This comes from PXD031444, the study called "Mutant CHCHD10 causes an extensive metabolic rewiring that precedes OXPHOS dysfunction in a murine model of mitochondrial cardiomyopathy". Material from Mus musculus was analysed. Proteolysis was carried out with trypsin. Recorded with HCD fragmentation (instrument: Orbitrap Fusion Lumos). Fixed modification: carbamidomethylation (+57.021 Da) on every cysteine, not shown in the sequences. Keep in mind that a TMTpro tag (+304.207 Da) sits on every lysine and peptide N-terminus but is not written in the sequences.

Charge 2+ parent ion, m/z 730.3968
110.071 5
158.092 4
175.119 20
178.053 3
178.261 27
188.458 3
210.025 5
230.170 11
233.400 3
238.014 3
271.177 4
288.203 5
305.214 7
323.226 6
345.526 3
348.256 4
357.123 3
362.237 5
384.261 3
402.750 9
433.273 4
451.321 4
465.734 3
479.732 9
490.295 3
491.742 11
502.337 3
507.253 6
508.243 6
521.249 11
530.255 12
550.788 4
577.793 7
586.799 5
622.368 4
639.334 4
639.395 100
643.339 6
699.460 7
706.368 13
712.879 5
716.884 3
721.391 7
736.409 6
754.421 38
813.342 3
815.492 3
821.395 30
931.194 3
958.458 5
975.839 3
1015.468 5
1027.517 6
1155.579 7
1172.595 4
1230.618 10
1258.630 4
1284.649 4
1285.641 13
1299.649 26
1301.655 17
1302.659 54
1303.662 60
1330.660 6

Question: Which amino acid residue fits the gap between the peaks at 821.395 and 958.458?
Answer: A difference of 137.063 is observed; it matches histidine (H), residue mass 137.059.

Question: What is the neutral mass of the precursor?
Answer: Neutral mass: 1458.779 Da; formula: (m/z − 1.00728) × 2.

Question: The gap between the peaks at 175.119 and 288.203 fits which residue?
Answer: The two peaks differ by 113.084; this matches leucine or isoleucine (L/I), residue mass 113.084.

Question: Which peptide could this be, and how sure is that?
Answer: GAGTDDHTLIR
Confidence: 0.99

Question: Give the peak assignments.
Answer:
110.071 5 imm. H
158.092 4 y1-NH3
175.119 20 y1
178.053 3 none
178.261 27 none
188.458 3 none
210.025 5 none
230.170 11 none
233.400 3 none
238.014 3 none
271.177 4 y2-NH3
288.203 5 y2
305.214 7 tag ion
323.226 6 none
345.526 3 none
348.256 4 none
357.123 3 none
362.237 5 b1
384.261 3 y3-NH3
402.750 9 none
433.273 4 b2
451.321 4 none
465.734 3 none
479.732 9 b7^2
490.295 3 b3
491.742 11 none
502.337 3 y4
507.253 6 none
508.243 6 none
521.249 11 b8-H2O^2
530.255 12 b8^2
550.788 4 none
577.793 7 b9-H2O^2
586.799 5 b9^2
622.368 4 y5-NH3
639.334 4 none
639.395 100 y5
643.339 6 b10^2
699.460 7 none
706.368 13 b5
712.879 5 none
716.884 3 none
721.391 7 precursor-H2O^2
736.409 6 y6-H2O
754.421 38 y6
813.342 3 none
815.492 3 none
821.395 30 b6
931.194 3 none
958.458 5 b7
975.839 3 none
1015.468 5 none
1027.517 6 y9
1155.579 7 none
1172.595 4 b9
1230.618 10 none
1258.630 4 none
1284.649 4 none
1285.641 13 none
1299.649 26 none
1301.655 17 none
1302.659 54 none
1303.662 60 none
1330.660 6 none

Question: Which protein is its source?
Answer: Annexin A5 (Anxa5, P48036), residues 259 to 269.

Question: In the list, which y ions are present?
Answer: y1, y2, y4, y5, y6 and y9.

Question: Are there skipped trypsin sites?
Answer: Count: 0.

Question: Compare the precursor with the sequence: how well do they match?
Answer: From the calculated m/z, 730.3948, an error of +2.7 ppm follows.